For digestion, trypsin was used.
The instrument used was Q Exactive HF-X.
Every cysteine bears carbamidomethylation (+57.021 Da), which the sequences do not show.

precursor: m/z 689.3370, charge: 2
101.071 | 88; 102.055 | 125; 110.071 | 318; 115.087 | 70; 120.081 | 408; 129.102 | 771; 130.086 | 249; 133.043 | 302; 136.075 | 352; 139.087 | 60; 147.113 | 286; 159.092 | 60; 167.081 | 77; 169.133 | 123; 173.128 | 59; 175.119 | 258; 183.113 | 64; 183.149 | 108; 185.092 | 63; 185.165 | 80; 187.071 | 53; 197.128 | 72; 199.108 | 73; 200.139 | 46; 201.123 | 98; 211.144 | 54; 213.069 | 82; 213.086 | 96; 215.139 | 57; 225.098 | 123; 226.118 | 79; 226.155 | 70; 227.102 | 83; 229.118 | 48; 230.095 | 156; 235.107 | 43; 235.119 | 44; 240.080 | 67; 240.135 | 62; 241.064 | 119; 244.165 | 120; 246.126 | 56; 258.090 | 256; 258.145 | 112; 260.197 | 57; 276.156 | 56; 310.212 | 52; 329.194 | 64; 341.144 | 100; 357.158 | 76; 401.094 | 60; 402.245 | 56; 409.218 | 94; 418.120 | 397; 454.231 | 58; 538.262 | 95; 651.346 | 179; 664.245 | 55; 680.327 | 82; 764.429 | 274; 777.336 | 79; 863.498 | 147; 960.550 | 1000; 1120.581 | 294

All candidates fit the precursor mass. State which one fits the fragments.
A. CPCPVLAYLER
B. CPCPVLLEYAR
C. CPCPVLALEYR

Answer: B

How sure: 0.99
Identified fragments:
102.055  Imm-E
133.043  a1
136.075  Imm-Y
169.133  internal-PV-CO
175.119  y1
197.128  internal-PV
230.095  a2
235.107  internal-YA
240.080  b2-H2O
258.090  b2
310.212  internal-PVL
357.158  internal-CPV
409.218  y3
418.120  b3
538.262  y4
651.346  y5
680.327  precursor-H2O++
764.429  y6
863.498  y7
960.550  y8
1120.581  y9